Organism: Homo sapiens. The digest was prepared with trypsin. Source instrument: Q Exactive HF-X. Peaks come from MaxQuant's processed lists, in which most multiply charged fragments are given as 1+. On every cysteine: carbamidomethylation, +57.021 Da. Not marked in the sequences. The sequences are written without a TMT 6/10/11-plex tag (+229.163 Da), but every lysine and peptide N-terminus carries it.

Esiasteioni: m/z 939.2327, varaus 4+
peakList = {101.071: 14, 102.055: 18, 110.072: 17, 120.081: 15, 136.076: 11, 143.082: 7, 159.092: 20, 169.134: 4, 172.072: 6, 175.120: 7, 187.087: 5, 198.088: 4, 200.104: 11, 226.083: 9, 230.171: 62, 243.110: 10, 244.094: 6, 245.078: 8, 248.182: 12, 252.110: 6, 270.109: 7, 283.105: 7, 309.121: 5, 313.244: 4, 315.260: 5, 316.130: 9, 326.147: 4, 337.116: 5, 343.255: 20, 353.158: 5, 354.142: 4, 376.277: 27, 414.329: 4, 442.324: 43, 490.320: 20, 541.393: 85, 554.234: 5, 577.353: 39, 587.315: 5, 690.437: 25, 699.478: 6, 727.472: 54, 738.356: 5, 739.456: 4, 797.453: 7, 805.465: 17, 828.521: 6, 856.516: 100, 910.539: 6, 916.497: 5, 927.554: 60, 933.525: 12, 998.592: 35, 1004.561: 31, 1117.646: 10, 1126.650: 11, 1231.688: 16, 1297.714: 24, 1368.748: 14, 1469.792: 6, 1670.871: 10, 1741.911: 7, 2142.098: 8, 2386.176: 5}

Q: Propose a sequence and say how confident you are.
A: LVVWEAAQNGADEGTELASNTHNIAQDLSNK (0.99)

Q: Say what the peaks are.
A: y1 = 376.277; y2 = 490.320; y3 = 577.353; y4 = 690.437; y5 = 805.465; y6 = 933.525; y7 = 1004.561; y8 = 1117.646; y9 = 1231.688; y11 = 1469.792; y13 = 1670.871; y14 = 1741.911; y18 = 2142.098; b1 = 343.255; b2 = 442.324; b3 = 541.393; b4 = 727.472; b5 = 856.516; b6 = 927.554; b7 = 998.592; b8 = 1126.650; b10 = 1297.714; b11 = 1368.748; b21 = 2386.176; y6-NH3 = 916.497; a1 = 315.260; a2 = 414.329; a4 = 699.478; a5 = 828.521; internal AA = 143.082; internal NG = 172.072; internal AQ = 200.104; internal QN = 243.110; internal QD = 244.094; internal DE = 245.078; internal HN = 252.110; internal WE = 316.130; internal NTH = 353.158; immonium Q = 101.071; immonium E = 102.055; immonium H = 110.072; immonium W = 159.092; whole tag = 230.171

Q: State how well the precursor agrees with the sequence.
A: Expected m/z 939.2326; deviation +0.1 ppm.

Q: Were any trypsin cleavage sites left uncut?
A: Zero missed sites.

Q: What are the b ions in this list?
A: b1, b2, b3, b4, b5, b6, b7, b8, b10, b11 and b21.